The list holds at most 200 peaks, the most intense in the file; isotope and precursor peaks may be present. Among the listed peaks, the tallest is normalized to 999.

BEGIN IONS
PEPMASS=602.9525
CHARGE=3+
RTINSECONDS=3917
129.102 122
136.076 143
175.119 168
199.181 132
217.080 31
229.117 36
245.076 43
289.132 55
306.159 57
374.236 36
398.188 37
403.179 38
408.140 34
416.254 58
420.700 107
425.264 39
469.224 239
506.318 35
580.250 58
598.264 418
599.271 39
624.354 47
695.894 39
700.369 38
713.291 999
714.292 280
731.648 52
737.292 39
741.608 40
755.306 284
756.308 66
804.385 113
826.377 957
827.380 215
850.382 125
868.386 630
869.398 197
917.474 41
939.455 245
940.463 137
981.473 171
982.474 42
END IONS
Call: M(ox)K(gg)DSYLILDEYMR [0.99]
Modifications: oxidation on M1 and a diglycine remnant of ubiquitin on K2; Elemental formula: C78H123N19O26S2; Theoretical neutral mass: 1805.8328 Da; Share of listed intensity explained: 85%; Observed mass: 1805.836 Da; Order not shown by the fragments: M1-Y5
Labelled peaks: 175.119 [y1], 306.159 [y2], 469.224 [y3], 598.264 [y4], 713.291 [y5], 826.377 [y6], 939.455 [y7], 755.306 [b5], 868.386 [b6], 981.473 [b7], 289.132 [y2-NH3], 580.250 [y4-H2O], 737.292 [b5-H2O], 804.385 [b6-CH4SO], 850.382 [b6-H2O], 917.474 [b7-CH4SO], 217.080 [internal DE-CO], 229.117 [internal LD], 245.076 [internal DE], 408.140 [internal DEY], 136.076 [imm Y], 599.271 [y4 13C], 714.292 [y5 13C], 756.308 [b5 13C], 827.380 [y6 13C], 940.463 [y7 13C], 982.474 [b7 13C]

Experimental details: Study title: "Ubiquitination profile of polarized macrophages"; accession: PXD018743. Species: Mus musculus. Experimental condition: material: macrophages; treatment: lipopolysaccharide; extract: K-ε-GG ubiquitin remnant peptide enrichment. Proteins were proteolysed with trypsin. The instrument was Q Exactive, and the fragmentation method was HCD.